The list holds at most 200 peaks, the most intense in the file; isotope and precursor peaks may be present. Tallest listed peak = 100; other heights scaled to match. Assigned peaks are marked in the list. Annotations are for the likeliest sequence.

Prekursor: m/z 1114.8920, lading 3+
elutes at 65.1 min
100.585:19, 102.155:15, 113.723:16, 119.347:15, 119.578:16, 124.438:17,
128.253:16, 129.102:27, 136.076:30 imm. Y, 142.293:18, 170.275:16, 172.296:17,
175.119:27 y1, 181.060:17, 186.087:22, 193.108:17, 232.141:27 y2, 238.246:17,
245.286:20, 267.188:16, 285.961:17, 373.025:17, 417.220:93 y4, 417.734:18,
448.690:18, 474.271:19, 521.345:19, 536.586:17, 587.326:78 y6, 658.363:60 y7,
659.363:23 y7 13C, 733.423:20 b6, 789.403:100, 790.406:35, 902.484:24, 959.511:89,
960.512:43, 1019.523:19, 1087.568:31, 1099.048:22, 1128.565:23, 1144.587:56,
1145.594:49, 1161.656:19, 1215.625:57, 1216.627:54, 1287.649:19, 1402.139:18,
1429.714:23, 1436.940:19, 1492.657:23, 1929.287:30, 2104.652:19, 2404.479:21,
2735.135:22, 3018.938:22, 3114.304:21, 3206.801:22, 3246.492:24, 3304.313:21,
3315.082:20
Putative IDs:
1. KITNLYTAGQINGTSGYEEAAGQGIM(ox)AGINAGR | 0.60

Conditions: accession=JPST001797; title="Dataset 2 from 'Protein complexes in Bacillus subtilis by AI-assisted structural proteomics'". The sample analysed here came from Bacillus subtilis subsp. subtilis str. 168. Whole-cell crosslinking mass spectrometry maps protein-protein interactions in Bacillus subtilis. Cells were crosslinked in suspension with the cleavable crosslinker DSSO, lysed, and this dataset covers the cell debris (insoluble) proteome, digested, enriched and fractionated by strong cation exchange and peptide size exclusion chromatography. Interactions were used to validate AlphaFold-Multimer structural models. Sample details: strain: 168; material: cell debris (insoluble fraction); treatment: in-cell crosslinking with DSSO; fraction: SCX 7, SEC 7. The proteins had been digested by trypsin. Instrument of acquisition: Q Exactive HF.